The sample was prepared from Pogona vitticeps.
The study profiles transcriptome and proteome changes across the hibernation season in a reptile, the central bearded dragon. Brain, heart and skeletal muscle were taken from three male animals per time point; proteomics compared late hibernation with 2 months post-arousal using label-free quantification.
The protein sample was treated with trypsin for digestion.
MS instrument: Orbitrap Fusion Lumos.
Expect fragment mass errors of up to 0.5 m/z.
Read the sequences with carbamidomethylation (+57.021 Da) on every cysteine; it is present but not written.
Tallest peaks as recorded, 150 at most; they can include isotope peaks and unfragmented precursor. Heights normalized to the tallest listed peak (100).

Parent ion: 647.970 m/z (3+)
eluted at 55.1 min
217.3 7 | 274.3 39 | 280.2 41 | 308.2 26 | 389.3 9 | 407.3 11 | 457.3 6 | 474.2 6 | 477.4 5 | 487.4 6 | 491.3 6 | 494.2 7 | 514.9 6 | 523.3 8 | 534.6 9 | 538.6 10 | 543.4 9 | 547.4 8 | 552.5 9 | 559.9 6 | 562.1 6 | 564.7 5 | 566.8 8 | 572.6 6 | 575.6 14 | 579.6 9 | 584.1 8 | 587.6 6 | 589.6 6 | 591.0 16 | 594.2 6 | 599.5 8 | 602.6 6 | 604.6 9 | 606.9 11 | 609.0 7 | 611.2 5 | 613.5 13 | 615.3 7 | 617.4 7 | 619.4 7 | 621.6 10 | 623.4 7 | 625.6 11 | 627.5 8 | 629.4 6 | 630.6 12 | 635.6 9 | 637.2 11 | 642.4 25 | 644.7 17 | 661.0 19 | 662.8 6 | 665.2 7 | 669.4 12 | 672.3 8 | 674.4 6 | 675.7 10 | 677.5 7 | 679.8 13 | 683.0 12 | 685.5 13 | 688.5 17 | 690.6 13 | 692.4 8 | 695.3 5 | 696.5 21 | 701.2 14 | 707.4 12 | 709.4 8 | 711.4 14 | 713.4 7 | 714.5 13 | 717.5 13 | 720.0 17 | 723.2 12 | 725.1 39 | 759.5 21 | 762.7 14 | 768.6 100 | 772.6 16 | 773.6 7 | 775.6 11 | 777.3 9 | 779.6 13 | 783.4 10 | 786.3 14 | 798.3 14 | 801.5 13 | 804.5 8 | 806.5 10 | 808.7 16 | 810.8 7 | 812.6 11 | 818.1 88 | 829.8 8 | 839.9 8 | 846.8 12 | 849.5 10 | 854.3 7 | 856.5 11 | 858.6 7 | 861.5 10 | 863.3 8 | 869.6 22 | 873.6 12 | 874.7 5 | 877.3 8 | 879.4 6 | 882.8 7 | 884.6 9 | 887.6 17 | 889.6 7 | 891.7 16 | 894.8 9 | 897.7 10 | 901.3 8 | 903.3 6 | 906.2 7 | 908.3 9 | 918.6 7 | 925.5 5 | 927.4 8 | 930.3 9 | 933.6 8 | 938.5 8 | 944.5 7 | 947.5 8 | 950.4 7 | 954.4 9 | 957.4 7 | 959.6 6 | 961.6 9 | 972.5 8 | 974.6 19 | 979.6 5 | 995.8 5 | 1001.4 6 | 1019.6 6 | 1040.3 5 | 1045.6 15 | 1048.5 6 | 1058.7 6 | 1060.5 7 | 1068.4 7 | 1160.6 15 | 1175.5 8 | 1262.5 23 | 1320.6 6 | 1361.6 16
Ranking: {"CFVSGACDASAKLWDVR": 0.99}
Mods: only the fixed ones; Monoisotopic mass: 1940.8873 Da; Bond coverage: 14 of 16; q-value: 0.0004; Protein: Guanine nucleotide-binding protein G(I)/G(S)/G(T) subunit beta-1 (GNB1, A0ABM5EKQ1); Taxon: Pogona vitticeps; Observed mass: 1940.888 Da
Fragment matches: 768.6 = y14^2; 818.1 = y15^2; 280.2 = a2; 274.3 = y2; 725.1 = y13^2; 308.2 = b2; 696.5 = y12^2; 974.6 = y8; 661.0 = y11^2; 688.5 = y5; 887.6 = y7; 891.7 = y16^2; 1045.6 = y9; 1160.6 = y10; 407.3 = b3; 884.6 = b16^2; 389.3 = y3; 950.4 = b9-18; 494.2 = b4; 1320.6 = y11; 879.4 = b8-18